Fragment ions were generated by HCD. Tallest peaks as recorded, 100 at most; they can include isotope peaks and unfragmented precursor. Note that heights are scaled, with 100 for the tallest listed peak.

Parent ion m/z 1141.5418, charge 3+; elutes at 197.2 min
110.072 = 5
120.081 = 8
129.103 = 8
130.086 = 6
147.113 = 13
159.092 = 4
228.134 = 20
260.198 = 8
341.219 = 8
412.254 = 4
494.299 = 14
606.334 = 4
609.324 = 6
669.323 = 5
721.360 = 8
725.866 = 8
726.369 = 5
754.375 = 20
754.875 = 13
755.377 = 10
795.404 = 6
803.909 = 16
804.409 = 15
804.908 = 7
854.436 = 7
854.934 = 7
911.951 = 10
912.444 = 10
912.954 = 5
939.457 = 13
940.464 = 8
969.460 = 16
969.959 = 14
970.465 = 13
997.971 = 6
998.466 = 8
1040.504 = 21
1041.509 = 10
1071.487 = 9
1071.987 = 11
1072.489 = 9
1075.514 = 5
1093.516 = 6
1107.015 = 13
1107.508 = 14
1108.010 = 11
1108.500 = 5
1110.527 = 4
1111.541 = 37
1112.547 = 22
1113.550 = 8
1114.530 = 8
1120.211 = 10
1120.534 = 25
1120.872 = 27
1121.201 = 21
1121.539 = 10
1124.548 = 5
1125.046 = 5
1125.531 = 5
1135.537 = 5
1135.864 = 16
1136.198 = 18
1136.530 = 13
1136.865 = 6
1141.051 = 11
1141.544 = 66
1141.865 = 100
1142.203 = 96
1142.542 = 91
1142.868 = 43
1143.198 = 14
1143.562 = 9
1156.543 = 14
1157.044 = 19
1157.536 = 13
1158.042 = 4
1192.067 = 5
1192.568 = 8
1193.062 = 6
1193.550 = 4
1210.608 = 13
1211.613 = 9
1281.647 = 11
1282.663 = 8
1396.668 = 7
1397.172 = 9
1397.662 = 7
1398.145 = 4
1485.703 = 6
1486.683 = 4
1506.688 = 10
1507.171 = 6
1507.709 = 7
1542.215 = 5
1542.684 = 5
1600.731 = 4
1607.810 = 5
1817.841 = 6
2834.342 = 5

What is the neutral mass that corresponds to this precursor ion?
Mass (neutral) 3421.604 Da, computed as (m/z − 1.00728) × 3.

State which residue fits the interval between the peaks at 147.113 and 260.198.
The gap amounts to 113.085; the matching residue is leucine or isoleucine (L/I) at residue mass 113.084.

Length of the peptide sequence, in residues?
It contains 33 residues.

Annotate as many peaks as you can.
ion	m/z
y1 +K	147.113
y2 +L	260.198
y4 +SF	494.299
y5 +D	609.324
y6 +W	795.404
y8 +GS	939.457
y9 +T	1040.504
y10 +A	1111.541
y11 +V	1210.608
y12 +A	1281.647
y14 +GM[Oxidation]	1485.703
y15 +D	1600.731
b3 +AGV	228.134
b4 +L	341.219
b5 +A	412.254
b7 +GH	606.334
b8 +D	721.360
b13++	669.323
b14++ +L	725.866
b15++ +G	754.375
b16++ +V	803.909
b17++ +T	854.436
b18++ +D	911.951
b19++ +D	969.460
b20++ +G	997.971
b21++ +M[Oxidation]	1071.487
b22++ +A	1107.015
b23++ +V	1156.543
b24++ +A	1192.067
y1-H2O	129.103
y1-NH3	130.086
parent-CH4SO+++	1120.211
parent-H2O+++	1135.537
parent-NH3+++	1135.864
parent+++	1141.544
H immonium	110.072
F immonium	120.081
W immonium	159.092
b14++ iso1	726.369
b15++ iso1	754.875
b15++ iso2	755.377
b16++ iso1	804.409
b16++ iso2	804.908
b17++ iso1	854.934
y8 iso1	940.464
b19++ iso1	969.959
b19++ iso2	970.465
b20++ iso1	998.466
y9 iso1	1041.509
b21++ iso1	1071.987
b21++ iso2	1072.489
b22++ iso1	1107.508
b22++ iso2	1108.010
y10 iso1	1112.547
y10 iso2	1113.550
parent-NH3+++ iso1	1136.198
parent-NH3+++ iso2	1136.530
parent-NH3+++ iso3	1136.865
b23++ iso1	1157.044
b23++ iso2	1157.536
b23++ iso3	1158.042
b24++ iso1	1192.568
b24++ iso2	1193.062
y11 iso1	1211.613

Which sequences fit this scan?
AGVLAGHDNRVSC[Carbamidomethyl]LGVTDDGM[Oxidation]AVATGSWDSFLK
Conf.: secure

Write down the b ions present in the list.
b3, b4, b5, b7, b8, b13, b14, b15, b16, b17, b18, b19, b20, b21, b22, b23 and b24.

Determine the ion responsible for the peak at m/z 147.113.
Identity of m/z 147.113: y1 - the last residue (K), charge 1+.

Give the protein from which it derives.
Guanine nucleotide-binding protein G(I)/G(S)/G(T) subunit beta-2 (GNB2, P62879), residues 305 to 337; the same sequence is also encoded elsewhere (other genes: 1).

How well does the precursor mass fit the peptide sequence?
Theory gives m/z 1141.5416; the error is then +0.1 ppm.